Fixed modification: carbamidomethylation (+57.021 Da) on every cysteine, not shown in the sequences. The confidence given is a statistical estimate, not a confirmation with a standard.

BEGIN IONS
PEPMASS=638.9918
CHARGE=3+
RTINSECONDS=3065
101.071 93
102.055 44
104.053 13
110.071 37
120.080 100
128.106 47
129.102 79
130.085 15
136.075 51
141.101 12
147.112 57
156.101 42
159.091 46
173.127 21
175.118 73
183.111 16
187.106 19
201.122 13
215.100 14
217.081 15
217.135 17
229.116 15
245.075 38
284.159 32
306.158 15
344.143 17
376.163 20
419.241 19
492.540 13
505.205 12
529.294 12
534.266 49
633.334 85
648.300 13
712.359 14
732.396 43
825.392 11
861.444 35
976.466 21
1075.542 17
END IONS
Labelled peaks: {"101.071": "imm(Q)", "102.055": "imm(E)", "104.053": "imm(M)", "128.106": "a1", "156.101": "b1", "175.118": "y1", "284.159": "b2", "306.158": "y2", "344.143": "int. VDE", "419.241": "y3", "534.266": "y4", "633.334": "y5", "712.359": "b6", "732.396": "y6", "861.444": "y7", "976.466": "y8", "1075.542": "y9"}
Proposed peptides:
1. [+42.0106]-LQQTQAQVDEVVDIMR [0.99]
Mods: acetylation on the N-terminus
Elemental formula: C80H135N23O29S
Theoretical neutral mass: 1913.9517 Da
Precursor mass error: +1.0 ppm
Explained intensity: 51%
Cleavages seen: 12 of 15
Protein match: Vesicle-associated membrane protein 2 (VAMP2, P63027)
Organism: Homo sapiens
Observed mass: 1913.954 Da
Order not shown by the fragments: Q3-A6

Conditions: The sample is from Homo sapiens. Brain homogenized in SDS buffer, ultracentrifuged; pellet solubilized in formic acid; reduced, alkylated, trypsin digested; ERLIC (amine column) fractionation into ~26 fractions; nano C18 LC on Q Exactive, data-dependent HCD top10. Proteolysis: trypsin. Fragmentation technique: HCD.